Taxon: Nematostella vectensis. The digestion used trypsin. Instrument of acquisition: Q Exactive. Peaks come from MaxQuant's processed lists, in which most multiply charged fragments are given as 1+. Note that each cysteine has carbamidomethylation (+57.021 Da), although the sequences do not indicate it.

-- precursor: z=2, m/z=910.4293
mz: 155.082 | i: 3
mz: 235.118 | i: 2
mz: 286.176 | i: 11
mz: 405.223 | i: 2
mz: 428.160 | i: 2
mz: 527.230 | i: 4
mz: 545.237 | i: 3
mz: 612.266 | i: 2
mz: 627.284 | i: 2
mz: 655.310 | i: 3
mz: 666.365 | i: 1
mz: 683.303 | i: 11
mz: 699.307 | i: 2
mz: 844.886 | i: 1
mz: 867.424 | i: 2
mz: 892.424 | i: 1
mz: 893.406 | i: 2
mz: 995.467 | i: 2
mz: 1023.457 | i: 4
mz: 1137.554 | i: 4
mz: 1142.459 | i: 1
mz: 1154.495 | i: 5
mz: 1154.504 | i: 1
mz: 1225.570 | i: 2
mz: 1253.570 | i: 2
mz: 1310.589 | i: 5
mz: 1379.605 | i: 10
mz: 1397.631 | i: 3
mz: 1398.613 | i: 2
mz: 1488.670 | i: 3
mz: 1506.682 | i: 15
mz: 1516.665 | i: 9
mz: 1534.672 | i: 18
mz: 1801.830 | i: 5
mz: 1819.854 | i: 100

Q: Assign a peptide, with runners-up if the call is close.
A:
#1 RCGTHAPGWMVGSHPGL, 99%

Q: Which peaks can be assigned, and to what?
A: 286.176 = y3, 405.223 = y4-18, 612.266 = b5, 627.284 = b11^2, 655.310 = a6, 666.365 = y7, 683.303 = b6, 699.307 = b13^2, 844.886 = b16^2, 995.467 = a9, 1023.457 = b9, 1137.554 = y11, 1154.495 = b10, 1225.570 = a11, 1253.570 = b11, 1310.589 = b12, 1379.605 = b13-18, 1397.631 = b13, 1506.682 = a14, 1516.665 = b14-18, 1534.672 = b14, 1819.854 = precursor

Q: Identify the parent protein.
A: Cadherin domain-containing protein (NEMVEDRAFT_v1g207195, A7S5P0), residues 229 to 245; it is shared, with other genes numbering 1.

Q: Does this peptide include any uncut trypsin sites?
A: The enzyme failed to cut after R1, giving a count of 1.

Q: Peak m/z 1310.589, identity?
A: Ion b12 is the peak at m/z 1310.589: the first 12 residues (RCGTHAPGWMVG), charge 1+.